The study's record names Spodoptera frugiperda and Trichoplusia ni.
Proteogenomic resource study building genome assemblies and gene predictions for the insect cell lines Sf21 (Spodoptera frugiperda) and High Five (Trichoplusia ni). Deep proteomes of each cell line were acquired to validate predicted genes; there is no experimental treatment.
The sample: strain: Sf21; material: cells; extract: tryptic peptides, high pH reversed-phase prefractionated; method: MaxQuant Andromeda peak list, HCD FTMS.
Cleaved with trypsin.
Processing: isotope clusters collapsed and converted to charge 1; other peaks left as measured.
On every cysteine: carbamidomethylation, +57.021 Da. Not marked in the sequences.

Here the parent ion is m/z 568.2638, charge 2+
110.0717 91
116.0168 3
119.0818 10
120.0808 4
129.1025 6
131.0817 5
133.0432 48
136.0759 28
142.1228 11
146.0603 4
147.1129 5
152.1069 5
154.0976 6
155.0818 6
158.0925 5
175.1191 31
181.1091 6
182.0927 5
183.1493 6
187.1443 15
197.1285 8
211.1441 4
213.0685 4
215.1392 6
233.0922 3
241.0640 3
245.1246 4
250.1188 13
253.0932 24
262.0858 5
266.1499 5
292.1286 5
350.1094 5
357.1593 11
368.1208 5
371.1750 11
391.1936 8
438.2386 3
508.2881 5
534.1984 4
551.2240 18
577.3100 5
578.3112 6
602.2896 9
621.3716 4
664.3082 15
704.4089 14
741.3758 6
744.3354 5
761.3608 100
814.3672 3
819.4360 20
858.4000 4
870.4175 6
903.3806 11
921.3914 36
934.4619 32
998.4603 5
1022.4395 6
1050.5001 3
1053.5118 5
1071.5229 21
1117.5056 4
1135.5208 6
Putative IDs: {"HDDM(ox)LFVSR": 0.95}
Modified residues: oxidation on M4 | Formula: C48H74N14O16S | Monoisotopic mass: 1134.5128 Da | Matched intensity: 33% | Neutral mass: 1134.513 Da
Annotated peaks: 110.07 [immonium H] | 934.46 [y8-CH4SO] | 175.12 [y1] | 253.09 [b2] | 819.44 [y7-CH4SO] | 704.41 [y6-CH4SO] | 1135.52 [parent] | 368.12 [b3] | 508.29 [y4] | 998.46 [y8] | 158.09 [y1-NH3] | 350.11 [b3-H2O] | 621.37 [y5] | 245.12 [y2-NH3] | 120.08 [immonium F]
Further peaks fit a co-eluting peptide: LTCPLCSER (2+), giving 215.14 [b2] | 391.19 [y3] | 551.22 [y4] | 664.31 [y5] | 761.36 [y6] | 921.39 [y7] | 1022.44 [y8]